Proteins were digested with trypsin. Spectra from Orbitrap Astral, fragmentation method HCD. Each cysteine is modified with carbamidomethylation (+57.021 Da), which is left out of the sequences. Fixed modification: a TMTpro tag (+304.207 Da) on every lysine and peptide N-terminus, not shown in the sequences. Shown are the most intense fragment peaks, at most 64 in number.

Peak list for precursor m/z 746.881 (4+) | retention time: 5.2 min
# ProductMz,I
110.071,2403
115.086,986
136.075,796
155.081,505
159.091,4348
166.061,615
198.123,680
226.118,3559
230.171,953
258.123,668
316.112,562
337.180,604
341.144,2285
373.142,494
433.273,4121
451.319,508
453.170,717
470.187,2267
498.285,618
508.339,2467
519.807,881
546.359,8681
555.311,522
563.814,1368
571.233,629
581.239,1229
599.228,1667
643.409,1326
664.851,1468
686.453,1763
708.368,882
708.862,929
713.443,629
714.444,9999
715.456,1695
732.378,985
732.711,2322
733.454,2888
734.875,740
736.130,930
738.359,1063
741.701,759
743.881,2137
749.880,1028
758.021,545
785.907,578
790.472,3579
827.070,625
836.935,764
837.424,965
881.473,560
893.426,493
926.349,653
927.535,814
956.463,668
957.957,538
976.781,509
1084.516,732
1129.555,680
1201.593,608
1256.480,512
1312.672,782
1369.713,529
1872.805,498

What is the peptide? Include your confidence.
1. QLPAPQDEEWASSDAQHGPQGK (very strong)

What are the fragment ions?
| m/z | ion |
|---|---|
| 110.071 | Imm-H |
| 155.081 | GP internal |
| 159.091 | Imm-W |
| 198.123 | PQ-CO internal |
| 226.118 | PQ internal |
| 258.123 | WA internal |
| 341.144 | PQD internal |
| 433.273 | b1 |
| 451.319 | y1 |
| 470.187 | PQDE internal |
| 508.339 | y2 |
| 546.359 | b2 |
| 555.311 | y8-NH3 2+ |
| 563.814 | y8 2+ |
| 599.228 | PQDEE internal |
| 643.409 | b3 |
| 664.851 | y10 2+ |
| 686.453 | a4 |
| 708.368 | y11 2+ |
| 714.444 | b4 |
| 733.454 | y4 |
| 734.875 | y12-H2O 2+ |
| 743.881 | y12 2+ |
| 790.472 | y5 |
| 836.935 | y13 2+ |
| 927.535 | y6 |
| 1312.672 | b9 |

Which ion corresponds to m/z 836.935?
Peak m/z 836.935 -> y13 2+: the last 13 residues (WASSDAQHGPQGK), charge 2+.

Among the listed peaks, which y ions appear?
y1, y2, y4, y5, y6, y8, y10, y11, y12 and y13.

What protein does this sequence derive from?
Protein AHNAK2 (AHNAK2, Q8IVF2), residues 193 to 214.